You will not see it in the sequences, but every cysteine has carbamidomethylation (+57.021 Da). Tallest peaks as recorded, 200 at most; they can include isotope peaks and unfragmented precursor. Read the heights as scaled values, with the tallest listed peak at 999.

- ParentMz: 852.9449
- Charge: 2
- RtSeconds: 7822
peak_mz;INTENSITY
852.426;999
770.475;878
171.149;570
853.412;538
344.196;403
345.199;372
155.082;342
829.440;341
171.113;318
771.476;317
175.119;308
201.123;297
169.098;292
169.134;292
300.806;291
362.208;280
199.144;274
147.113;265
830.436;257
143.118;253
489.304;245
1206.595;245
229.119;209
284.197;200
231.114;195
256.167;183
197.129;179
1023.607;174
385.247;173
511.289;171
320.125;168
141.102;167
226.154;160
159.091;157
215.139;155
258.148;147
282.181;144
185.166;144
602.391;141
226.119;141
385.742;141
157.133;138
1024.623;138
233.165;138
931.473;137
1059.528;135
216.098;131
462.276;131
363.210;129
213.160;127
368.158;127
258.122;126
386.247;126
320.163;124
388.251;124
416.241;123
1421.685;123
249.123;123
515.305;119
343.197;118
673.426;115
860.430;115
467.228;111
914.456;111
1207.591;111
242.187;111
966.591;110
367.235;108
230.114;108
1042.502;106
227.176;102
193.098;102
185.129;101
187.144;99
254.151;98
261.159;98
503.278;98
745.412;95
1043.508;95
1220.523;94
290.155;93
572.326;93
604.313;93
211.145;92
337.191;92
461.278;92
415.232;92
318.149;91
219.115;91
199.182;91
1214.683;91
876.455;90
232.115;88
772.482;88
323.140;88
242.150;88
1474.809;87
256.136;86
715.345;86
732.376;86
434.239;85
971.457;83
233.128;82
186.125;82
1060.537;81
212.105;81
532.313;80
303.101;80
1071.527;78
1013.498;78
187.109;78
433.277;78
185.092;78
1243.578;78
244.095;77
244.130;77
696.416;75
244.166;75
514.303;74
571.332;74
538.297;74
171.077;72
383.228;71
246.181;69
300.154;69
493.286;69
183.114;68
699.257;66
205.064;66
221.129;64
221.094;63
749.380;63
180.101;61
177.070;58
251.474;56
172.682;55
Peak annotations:
mz,ion
147.113,y1
503.278,y4
745.412,y6
860.430,y7
931.473,y8
1059.528,y9
1206.595,y10
1421.685,y12
171.113,b2
284.197,b3
258.148,y2-H2O
914.456,y8-NH3
1042.502,y9-NH3
143.118,a2
1043.508,y9-NH3 M+1
1060.537,y9 M+1
1207.591,y10 M+1
Rank 1: AVLSQFQADLENLEK (almost certain)
Modifications: none; Monoisotopic mass: 1703.8730 Da; Explained intensity: 13%; Backbone bonds with an ion: 9 of 14; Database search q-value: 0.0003; Species: Rattus norvegicus; Precursor neutral mass: 1703.875 Da

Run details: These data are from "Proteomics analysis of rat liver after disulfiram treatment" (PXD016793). Species: Rattus norvegicus. Experimental condition: strain: Sprague-Dawley; material: liver; treatment: disulfiram; dose: 100 mg/kg body weight; medium: standard diet; time: 12 weeks. Protease: trypsin. The mass spectrometer used was Q Exactive, with HCD as the fragmentation method.